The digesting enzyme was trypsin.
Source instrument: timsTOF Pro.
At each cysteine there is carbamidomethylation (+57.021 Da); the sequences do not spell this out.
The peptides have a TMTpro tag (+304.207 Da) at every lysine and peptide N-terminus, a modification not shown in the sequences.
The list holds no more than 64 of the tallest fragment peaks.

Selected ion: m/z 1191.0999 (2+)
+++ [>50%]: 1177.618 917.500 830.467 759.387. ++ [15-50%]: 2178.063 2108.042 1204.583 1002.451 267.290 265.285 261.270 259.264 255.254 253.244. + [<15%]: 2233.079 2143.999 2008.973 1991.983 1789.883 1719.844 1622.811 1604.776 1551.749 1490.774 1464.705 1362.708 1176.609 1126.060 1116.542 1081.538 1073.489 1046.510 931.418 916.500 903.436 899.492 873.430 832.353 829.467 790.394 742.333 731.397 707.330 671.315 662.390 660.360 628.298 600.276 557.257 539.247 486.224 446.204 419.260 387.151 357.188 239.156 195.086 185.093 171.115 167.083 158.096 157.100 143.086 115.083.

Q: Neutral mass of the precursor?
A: Result 2380.185 Da; calc: (m/z − 1.00728) × 2.

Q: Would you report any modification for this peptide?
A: No.

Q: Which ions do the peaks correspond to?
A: {"internal-SP-H2O": 167.08, "internal-SP": 185.09, "internal-PSSD": 387.15, "b(2)": 419.26, "internal-PSFN": 446.20, "internal-PSSDVA": 557.26, "b(5)": 660.36, "b(6)": 731.40, "y(8)": 759.39, "b(7)": 830.47, "y(9)": 873.43, "b(8)-H2O": 899.49, "b(8)": 917.50, "b(10)": 1177.62, "y(12)": 1204.58, "y(14)": 1464.71, "b(13)-H2O": 1490.77, "y(15)": 1551.75, "b(14)-H2O": 1604.78, "b(14)": 1622.81, "b(15)": 1719.84, "b(16)-NH3": 1789.88, "b(18)": 2008.97, "b(19)": 2108.04, "b(21)-NH3": 2233.08}

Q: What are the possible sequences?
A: GGPGSAVSPYPSFNPSSDVAAL
Match confidence: very high, 99%